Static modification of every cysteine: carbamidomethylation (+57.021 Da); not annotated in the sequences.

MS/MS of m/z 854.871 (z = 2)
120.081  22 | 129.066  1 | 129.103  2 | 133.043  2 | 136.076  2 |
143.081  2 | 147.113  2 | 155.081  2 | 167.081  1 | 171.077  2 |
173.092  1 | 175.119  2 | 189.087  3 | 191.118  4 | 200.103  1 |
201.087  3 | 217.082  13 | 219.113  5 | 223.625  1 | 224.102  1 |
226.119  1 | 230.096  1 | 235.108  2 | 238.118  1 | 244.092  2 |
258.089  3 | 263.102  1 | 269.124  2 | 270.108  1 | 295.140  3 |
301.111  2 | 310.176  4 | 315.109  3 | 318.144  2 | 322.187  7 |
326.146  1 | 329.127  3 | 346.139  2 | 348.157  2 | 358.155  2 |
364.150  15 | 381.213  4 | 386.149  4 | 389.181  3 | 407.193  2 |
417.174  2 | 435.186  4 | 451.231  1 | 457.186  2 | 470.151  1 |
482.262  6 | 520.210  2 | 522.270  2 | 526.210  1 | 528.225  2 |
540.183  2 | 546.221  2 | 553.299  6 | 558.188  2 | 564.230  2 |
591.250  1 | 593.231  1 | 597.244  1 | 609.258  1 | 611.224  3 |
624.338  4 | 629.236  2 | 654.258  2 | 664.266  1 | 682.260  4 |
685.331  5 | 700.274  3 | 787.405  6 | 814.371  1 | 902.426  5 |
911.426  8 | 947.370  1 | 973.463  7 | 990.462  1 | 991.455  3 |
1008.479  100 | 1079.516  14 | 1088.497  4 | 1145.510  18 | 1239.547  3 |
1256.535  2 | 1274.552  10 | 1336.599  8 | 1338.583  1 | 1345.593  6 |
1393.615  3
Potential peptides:
#1 TDFAEGDADYAATAYK - very strong
Modifications: none
Calculated mass: 1707.7264 Da
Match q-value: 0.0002
Precursor neutral mass: 1707.727 Da
Residues the ladder does not order: T1-D2
What each peak is: 120.08 = F immonium, 129.10 = y(1)-H2O+, 136.08 = Y immonium, 147.11 = y(1)+, 189.09 = a(2)+, 217.08 = b(2)+, 244.09 = internal-GDA, 310.18 = y(2)+, 346.14 = b(3)-H2O+, 348.16 = internal-FAE, 364.15 = b(3)+, 381.21 = y(3)+, 407.19 = a(4)+, 417.17 = b(4)-H2O+, 435.19 = b(4)+, 482.26 = y(4)+, 546.22 = b(5)-H2O+, 553.30 = y(5)+, 564.23 = b(5)+, 624.34 = y(6)+, 787.41 = y(7)+, 902.43 = y(8)+, 973.46 = y(9)+, 1088.50 = y(10)+, 1145.51 = y(11)+, 1256.54 = y(12)-H2O+, 1274.55 = y(12)+, 1345.59 = y(13)+

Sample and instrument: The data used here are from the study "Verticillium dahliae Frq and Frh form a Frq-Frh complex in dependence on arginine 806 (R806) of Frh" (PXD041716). The sample was prepared from Verticillium dahliae JR2. Peptides were generated by digestion with trypsin. The instrument was Q Exactive HF. Where isotope peaks gave a fragment's charge, it was converted to its singly charged m/z.